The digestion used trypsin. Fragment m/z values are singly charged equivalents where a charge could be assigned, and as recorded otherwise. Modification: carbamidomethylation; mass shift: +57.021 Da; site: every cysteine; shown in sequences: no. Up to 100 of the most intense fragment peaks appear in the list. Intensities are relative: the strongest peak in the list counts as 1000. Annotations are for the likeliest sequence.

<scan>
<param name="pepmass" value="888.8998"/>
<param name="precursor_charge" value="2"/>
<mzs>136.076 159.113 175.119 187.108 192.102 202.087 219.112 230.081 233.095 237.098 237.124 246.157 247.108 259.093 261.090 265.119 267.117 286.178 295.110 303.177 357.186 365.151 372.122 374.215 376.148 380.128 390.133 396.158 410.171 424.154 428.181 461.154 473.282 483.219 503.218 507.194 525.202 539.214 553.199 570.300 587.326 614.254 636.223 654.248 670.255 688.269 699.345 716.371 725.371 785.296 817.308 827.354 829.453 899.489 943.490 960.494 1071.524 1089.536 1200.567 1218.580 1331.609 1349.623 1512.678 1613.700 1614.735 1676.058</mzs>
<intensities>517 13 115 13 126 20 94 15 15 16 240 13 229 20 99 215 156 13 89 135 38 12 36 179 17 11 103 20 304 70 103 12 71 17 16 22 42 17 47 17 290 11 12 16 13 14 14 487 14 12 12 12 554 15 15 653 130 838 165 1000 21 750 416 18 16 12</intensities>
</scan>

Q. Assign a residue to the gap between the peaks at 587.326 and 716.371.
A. The residue matching the gap of 129.045 is glutamate (E), residue mass 129.043.

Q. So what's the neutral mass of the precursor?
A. 1775.785 Da, obtained as 2 × (m/z − 1.00728).

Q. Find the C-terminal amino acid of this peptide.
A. R, that is, arginine.

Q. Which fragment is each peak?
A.
mz,ion
175.119,y(1) +R
246.157,y(2) +A
303.177,y(3) +G
374.215,y(4) +A
473.282,y(5) +V
587.326,y(6) +N
716.371,y(7) +E
829.453,y(8) +L
960.494,y(9) +M
1089.536,y(10) +E
1218.580,y(11) +E
1349.623,y(12) +M
1512.678,y(13) +Y
265.119,b(2) +YT
428.181,b(3) +Y
688.269,b(5) +ME
817.308,b(6) +E
357.186,y(4)-NH3
570.300,y(6)-NH3
699.345,y(7)-NH3
1071.524,y(10)-H2O
1200.567,y(11)-H2O
1331.609,y(12)-H2O
247.108,b(2)-H2O
410.171,b(3)-H2O
670.255,b(5)-H2O
237.124,a(2)
233.095,ME-CO internal
259.093,EE internal
261.090,ME internal
267.117,YM-CO internal
295.110,YM internal
372.122,MEE-H2O internal
390.133,MEE internal
396.158,TYM internal
424.154,YME internal
503.218,EEML internal
525.202,TYME internal
553.199,YMEE internal
136.076,imm. Y

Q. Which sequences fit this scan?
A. YTYMEEMLENVAGAR - 99%

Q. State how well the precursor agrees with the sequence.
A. That is an error of -0.5 ppm, since the calculated m/z is 888.9002.

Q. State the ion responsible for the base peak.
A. The m/z 1218.580 peak is y(11), meaning the last 11 residues (EEMLENVAGAR), charge 1+.

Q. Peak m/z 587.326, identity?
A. Peak at m/z 587.326, assigned y(6): the last 6 residues (NVAGAR), charge 1+.